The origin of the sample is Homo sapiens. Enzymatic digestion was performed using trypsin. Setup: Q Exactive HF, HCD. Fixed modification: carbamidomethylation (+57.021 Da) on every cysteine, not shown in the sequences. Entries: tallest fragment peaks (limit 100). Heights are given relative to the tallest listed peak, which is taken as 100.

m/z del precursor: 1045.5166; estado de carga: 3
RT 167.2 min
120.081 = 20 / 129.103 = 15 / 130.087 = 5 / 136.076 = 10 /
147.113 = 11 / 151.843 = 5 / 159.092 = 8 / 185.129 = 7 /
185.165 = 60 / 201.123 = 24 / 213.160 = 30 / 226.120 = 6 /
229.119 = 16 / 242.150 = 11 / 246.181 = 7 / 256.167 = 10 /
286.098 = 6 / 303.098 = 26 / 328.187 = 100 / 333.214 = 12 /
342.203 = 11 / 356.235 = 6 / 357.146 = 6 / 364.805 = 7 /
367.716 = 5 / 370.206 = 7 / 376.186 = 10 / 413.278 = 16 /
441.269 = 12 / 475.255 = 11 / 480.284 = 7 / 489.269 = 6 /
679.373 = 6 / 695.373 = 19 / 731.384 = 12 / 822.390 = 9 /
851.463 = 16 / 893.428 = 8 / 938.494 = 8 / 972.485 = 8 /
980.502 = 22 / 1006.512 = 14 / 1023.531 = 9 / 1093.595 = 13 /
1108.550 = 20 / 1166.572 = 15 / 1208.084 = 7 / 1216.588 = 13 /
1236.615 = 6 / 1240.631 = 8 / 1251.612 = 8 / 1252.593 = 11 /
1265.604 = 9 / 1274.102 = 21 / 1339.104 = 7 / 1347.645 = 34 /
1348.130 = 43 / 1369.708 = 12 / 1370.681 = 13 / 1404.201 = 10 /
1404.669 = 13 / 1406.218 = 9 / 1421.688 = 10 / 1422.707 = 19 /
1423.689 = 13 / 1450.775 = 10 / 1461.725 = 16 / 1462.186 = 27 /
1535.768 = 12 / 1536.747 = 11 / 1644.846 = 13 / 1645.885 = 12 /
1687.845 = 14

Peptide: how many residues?
Residue count: 28.

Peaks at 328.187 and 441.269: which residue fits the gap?
The residue mass of leucine or isoleucine (L/I) is 113.084, which matches the gap of 113.082.

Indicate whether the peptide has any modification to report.
Negative.

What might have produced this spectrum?
VIDIFDTDGNGEVDFKEFIEGVSQFSVK
Assignment confidence: very strong, 99%

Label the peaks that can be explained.
120.08,immonium F
129.10,y1-H2O+
130.09,y1-NH3+
147.11,y1+
185.17,a2+
201.12,internal ID-CO
213.16,b2+
229.12,internal ID
246.18,y2+
328.19,b3+
333.21,y3+
342.20,internal IDI
376.19,internal DIF
413.28,a4+
441.27,b4+
480.28,y4+
489.27,internal IDIF
695.37,y6+
851.46,y8+
980.50,y9+
1093.60,y10+
1108.55,y20++
1208.08,y22-NH3++
1216.59,y22++
1274.10,y23++
1347.65,y24++
1369.71,y12+

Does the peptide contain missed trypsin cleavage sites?
1: after K16.

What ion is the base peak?
The m/z 328.187 peak is b3+, meaning the first 3 residues (VID), charge 1+.

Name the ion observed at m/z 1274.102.
Ion y23++ is the peak at m/z 1274.102: the last 23 residues (DTDGNGEVDFKEFIEGVSQFSVK), charge 2+.

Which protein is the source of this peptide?
Calcineurin subunit B type 1 (PPP3R1, P63098), residues 58 to 85.